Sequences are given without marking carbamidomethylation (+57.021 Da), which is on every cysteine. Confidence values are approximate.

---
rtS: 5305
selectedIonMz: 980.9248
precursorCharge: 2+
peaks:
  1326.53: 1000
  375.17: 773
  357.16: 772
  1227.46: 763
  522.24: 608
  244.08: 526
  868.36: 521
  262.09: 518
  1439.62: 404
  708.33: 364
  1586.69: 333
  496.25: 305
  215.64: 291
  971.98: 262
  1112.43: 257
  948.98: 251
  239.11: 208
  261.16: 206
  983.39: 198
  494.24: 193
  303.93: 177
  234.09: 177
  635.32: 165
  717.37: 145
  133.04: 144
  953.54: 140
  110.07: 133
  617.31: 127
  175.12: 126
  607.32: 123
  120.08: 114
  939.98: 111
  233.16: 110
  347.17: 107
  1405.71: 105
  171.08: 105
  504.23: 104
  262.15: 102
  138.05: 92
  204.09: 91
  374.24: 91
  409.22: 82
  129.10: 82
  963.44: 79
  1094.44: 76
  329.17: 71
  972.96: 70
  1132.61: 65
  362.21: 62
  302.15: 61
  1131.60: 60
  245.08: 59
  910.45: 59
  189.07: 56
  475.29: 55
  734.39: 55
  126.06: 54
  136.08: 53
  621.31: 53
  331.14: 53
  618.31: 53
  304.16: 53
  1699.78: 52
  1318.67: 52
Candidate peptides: {"CTIFIVDEDCPDSFSR": "99%"}
PTMs: only the fixed ones; Explained intensity: 74%; Backbone bonds with an ion: 13 of 15; From protein: cGMP-specific 3',5'-cyclic phosphodiesterase (Pde5a, Q8CG03); Position in protein: 357-372; Organism: Mus musculus; Order not fixed by the main ion series: C1-T2, P11-D12
Fragment annotation: 120.08 -> imm(F) | 133.04 -> a(1) | 175.12 -> y(1) | 233.16 -> internal-IF-CO | 234.09 -> a(2) | 244.08 -> b(2)-H2O | 245.08 -> internal-DE | 261.16 -> internal-IF | 262.09 -> b(2) | 262.15 -> y(2) | 347.17 -> a(3) | 357.16 -> b(3)-H2O | 362.21 -> internal-TIF | 374.24 -> internal-IFI | 375.17 -> b(3) | 409.22 -> y(3) | 475.29 -> internal-TIFI | 494.24 -> a(4) | 496.25 -> y(4) | 504.23 -> b(4)-H2O | 522.24 -> b(4) | 617.31 -> b(5)-H2O | 635.32 -> b(5) | 708.33 -> y(6) | 734.39 -> b(6) | 868.36 -> y(7) | 983.39 -> y(8) | 1112.43 -> y(9) | 1227.46 -> y(10) | 1326.53 -> y(11) | 1439.62 -> y(12) | 1586.69 -> y(13) | 1699.78 -> y(14)

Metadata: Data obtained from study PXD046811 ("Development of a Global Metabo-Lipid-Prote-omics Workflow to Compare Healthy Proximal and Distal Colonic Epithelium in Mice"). The sample derives from Mus musculus. Recorded for this sample: genotype: wild type; health: healthy. Proteolysis: trypsin. Instrument and fragmentation method: Q Exactive HF-X, HCD.